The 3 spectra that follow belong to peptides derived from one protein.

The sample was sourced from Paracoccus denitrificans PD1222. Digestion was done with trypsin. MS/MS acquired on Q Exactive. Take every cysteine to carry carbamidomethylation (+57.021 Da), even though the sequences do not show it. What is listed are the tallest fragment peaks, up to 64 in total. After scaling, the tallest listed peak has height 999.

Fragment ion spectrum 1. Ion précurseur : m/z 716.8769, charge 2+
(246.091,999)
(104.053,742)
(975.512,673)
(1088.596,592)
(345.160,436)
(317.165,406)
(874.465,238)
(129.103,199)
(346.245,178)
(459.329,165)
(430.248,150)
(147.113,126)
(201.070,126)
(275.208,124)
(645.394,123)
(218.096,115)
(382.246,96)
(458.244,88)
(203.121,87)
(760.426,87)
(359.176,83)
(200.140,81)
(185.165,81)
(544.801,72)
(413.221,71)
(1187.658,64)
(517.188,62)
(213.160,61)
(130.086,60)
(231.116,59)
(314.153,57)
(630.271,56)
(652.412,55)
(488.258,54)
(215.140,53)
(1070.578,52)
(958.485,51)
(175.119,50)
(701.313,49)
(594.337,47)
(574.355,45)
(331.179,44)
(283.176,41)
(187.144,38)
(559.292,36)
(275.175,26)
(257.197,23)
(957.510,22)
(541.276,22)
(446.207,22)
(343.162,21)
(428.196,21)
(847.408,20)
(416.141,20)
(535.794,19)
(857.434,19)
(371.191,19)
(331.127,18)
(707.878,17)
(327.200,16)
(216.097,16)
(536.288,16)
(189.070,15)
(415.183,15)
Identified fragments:
147.113  y1 +K
275.208  y2 +K
346.245  y3 +A
459.329  y4 +I
574.355  y5 +D
645.394  y6 +A
760.426  y7 +D
874.465  y8 +N
975.512  y9 +T
488.258  y9²⁺
1088.596  y10 +L
544.801  y10²⁺
1187.658  y11 +V
594.337  y11²⁺
246.091  b3 +GGM
345.160  b4 +V
458.244  b5 +L
559.292  b6 +T
129.103  y1-H2O
130.086  y1-NH3
257.197  y2-H2O
857.434  y8-NH3
957.510  y9-H2O
958.485  y9-NH3
1070.578  y10-H2O
535.794  y10-H2O²⁺
536.288  y10-NH3²⁺
541.276  b6-H2O
218.096  a3
317.165  a4
430.248  a5
707.878  prec-H2O²⁺
185.165  internal-VL-CO
187.144  internal-LT-CO
189.070  internal-GM
200.140  internal-AK
203.121  internal-MV-CO
213.160  internal-VL
215.140  internal-LT
216.097  internal-TN
231.116  internal-MV
331.127  internal-TND
371.191  internal-ADIA
415.183  internal-DADI
416.141  internal-NDAD
104.053  M immonium
Top hit: GGMVLTNDADIAKK (0.99)

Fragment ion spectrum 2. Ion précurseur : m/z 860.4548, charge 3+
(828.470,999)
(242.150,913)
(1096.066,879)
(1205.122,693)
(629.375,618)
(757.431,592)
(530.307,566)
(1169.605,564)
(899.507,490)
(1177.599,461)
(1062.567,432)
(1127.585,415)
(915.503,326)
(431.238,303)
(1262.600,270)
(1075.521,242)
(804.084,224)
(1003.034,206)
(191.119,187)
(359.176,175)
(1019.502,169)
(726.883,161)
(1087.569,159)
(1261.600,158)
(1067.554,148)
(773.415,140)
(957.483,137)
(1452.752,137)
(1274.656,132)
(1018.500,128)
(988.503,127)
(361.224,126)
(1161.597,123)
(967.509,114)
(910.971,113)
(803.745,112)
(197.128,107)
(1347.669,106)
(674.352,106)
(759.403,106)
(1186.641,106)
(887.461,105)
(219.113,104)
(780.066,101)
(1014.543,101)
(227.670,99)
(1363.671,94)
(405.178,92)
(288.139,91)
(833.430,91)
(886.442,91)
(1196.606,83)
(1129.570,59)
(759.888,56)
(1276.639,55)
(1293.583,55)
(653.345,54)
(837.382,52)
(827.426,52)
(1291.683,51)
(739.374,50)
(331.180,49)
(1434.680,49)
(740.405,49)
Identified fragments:
431.238  y4
530.307  y5 +V
629.375  y6 +V
757.431  y7 +Q
828.470  y8 +A
899.507  y9 +A
1062.567  y10 +Y
1177.599  y11 +D
653.345  y12²⁺ +K
1452.752  y13 +F
726.883  y13²⁺
910.971  y16²⁺ +RPD
967.509  y17²⁺ +L
1003.034  y18²⁺ +A
1067.554  y19²⁺ +E
1096.066  y20²⁺ +G
1169.605  y21²⁺ +F
780.066  y21³⁺
1205.122  y22²⁺ +A
803.745  y22³⁺
242.150  b3 +AVA
759.403  b8
915.503  b9 +R
1127.585  b11 +PD
1274.656  b12 +F
740.405  y7-NH3
1196.606  y22-NH3²⁺
191.119  internal-AF-CO
219.113  internal-AF
405.178  internal-AFGE
804.084  y22³⁺ isotope
Top hit: AVAFGEALRPDFKDYAAQVVANAR (0.99)

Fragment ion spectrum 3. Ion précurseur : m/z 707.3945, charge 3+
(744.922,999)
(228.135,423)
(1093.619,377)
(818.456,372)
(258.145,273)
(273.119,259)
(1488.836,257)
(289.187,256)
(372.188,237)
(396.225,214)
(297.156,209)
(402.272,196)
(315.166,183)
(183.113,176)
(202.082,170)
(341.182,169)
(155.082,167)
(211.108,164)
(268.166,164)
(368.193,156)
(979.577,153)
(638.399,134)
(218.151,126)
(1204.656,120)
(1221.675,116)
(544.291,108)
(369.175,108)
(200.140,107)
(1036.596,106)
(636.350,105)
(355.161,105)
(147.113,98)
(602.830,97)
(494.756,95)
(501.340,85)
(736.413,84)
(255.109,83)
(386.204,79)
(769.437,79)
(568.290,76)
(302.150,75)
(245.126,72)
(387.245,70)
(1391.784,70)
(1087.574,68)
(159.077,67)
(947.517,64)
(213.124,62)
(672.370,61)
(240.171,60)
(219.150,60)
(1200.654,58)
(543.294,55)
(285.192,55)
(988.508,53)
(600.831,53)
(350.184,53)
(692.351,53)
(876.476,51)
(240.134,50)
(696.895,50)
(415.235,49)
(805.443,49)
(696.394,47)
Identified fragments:
147.113  y1 +K
218.151  y2 +A
289.187  y3 +A
402.272  y4 +I
501.340  y5 +V
638.399  y6 +H
769.437  y7 +M
979.577  y9 +PL
1036.596  y10 +G
1093.619  y11 +G
1221.675  y12 +Q
1391.784  y14 +GL
696.394  y14²⁺
1488.836  y15 +P
744.922  y15²⁺
818.456  y16²⁺ +F
228.135  b2 +IN
315.166  b3 +S
386.204  b4 +A
1204.656  y12-NH3
602.830  y12-NH3²⁺
736.413  y15-NH3²⁺
211.108  b2-NH3
297.156  b3-H2O
368.193  b4-H2O
369.175  b4-NH3
200.140  a2
155.082  internal-PG
159.077  internal-SA
202.082  internal-NS
240.134  internal-SAV-H2O
245.126  internal-FP
255.109  internal-NSA-H2O
258.145  internal-SAV
268.166  internal-PGL
273.119  internal-NSA
302.150  internal-FPG
372.188  internal-NSAV
396.225  internal-PGLQ
415.235  internal-AVFP
696.895  y14²⁺ isotope
Top hit: INSAVFPGLQGGPLMHVIAAK (0.99)

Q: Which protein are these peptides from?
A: Serine hydroxymethyltransferase (glyA, A1B0I7).

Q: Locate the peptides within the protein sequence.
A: GGMVLTNDADIAKK (240-253), INSAVFPGLQGGPLMHVIAAK (254-274), AVAFGEALRPDFKDYAAQVVANAR (275-298).

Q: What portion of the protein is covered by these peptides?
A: A total of 59 of 427 residues (14%).